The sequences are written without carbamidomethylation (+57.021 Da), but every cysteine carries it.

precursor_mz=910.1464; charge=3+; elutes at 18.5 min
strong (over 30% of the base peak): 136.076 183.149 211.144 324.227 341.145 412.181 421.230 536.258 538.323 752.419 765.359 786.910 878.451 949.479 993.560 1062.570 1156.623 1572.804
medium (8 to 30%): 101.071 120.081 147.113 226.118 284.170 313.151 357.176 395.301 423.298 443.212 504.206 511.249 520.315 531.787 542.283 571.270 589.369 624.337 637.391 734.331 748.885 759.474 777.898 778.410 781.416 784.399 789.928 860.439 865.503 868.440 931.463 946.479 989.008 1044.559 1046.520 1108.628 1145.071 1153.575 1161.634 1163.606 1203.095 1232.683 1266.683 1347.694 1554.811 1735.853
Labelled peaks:
ion	m/z
y1 +K	147.11
y2 +H	284.17
y3 +H	421.23
y4 +N(deam)	536.26
y6 +TQ	765.36
y7 +L	878.45
y8 +A	949.48
y9 +L	1062.57
y9 2+	531.79
y10 +V	1161.63
y11 +A	1232.68
y12 +D	1347.69
y14 +PQ	1572.80
y14 2+	786.91
y15 +Y	1735.85
y15 2+	868.44
y17 2+ +LQ	989.01
y18 2+ +D	1046.52
y20 2+ +DV	1153.58
y21 2+ +V	1203.10
b2 +PL	211.14
b3 +L	324.23
b4 +V	423.30
b5 +D	538.32
b6 +V	637.39
b7 +D	752.42
b8 +L	865.50
b9 +Q	993.56
b10 +Y	1156.62
y7-H2O	860.44
y8-H2O	931.46
y9-H2O	1044.56
y14-H2O	1554.81
y14-H2O 2+	777.90
y20-NH3 2+	1145.07
b5-H2O	520.32
a2	183.15
a4	395.30
int. PQ	226.12
int. PQD	341.15
int. DLQ	357.18
int. PQDA	412.18
int. DVDL	443.21
int. YPQD	504.21
int. PQDAV	511.25
int. PQDAVL	624.34
imm Q	101.07
imm Y	136.08
Ranked matches:
1. PLLVDVDLQYPQDAVLALTQN(deam)HHK - 0.98
Theoretical neutral mass: 2727.4232 Da; Precursor mass error: -2.1 ppm; Explained intensity: 88%; Bond coverage: 20 of 23; Taxon: Homo sapiens; Precursor neutral mass: 2727.417 Da

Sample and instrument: Source species: Homo sapiens. For digestion, trypsin was used. Fragmentation: HCD.